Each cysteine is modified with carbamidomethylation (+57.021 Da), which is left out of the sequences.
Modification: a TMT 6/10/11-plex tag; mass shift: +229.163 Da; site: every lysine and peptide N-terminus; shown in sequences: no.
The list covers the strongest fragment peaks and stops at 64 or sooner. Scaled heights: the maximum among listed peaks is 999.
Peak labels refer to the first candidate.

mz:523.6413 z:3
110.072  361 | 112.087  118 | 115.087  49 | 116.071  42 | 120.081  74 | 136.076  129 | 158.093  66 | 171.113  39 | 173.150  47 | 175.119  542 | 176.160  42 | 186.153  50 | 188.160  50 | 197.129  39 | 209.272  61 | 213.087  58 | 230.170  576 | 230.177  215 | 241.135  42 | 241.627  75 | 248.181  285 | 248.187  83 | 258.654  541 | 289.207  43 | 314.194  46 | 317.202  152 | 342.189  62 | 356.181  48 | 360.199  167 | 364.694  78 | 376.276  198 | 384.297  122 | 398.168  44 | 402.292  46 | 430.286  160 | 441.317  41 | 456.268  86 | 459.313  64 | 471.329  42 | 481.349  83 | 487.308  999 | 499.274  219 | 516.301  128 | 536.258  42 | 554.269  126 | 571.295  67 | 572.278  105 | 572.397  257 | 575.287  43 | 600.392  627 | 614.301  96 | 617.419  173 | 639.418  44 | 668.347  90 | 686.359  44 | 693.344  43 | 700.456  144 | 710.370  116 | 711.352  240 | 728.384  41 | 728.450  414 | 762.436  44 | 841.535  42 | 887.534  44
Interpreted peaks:
y1	175.119
y4	516.301
y4++	258.654
y6	728.384
y6++	364.694
b1	317.202
b2	430.286
b3	487.308
b4	600.392
b5	728.450
b6	841.535
y1-NH3	158.093
y2-NH3	314.194
y4-NH3	499.274
y5-NH3	614.301
y6-H2O	710.370
y6-NH3	711.352
y6-NH3++	356.181
a1	289.207
a2	402.292
a3	459.313
a4	572.397
a5	700.456
internal-LG	171.113
internal-PD	213.087
internal-GQR	342.189
internal-PDGQ	398.168
internal-PDGQR	554.269
immonium R-NH3	112.087
tag ion	230.170
Best match: SLGLQLPDGQRR
Estimated confidence: near certain, 99%
Calculated monoisotopic mass: 1567.8997 Da; Matched intensity: 66%; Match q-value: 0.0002; Species: Homo sapiens

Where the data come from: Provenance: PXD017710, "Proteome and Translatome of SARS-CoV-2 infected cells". Sample species: Homo sapiens. Sample details: run type: fraction series; material: cells; fraction: 6. The peptides result from digestion with trypsin. Instrument used: Q Exactive HF. Fragmentation used: HCD.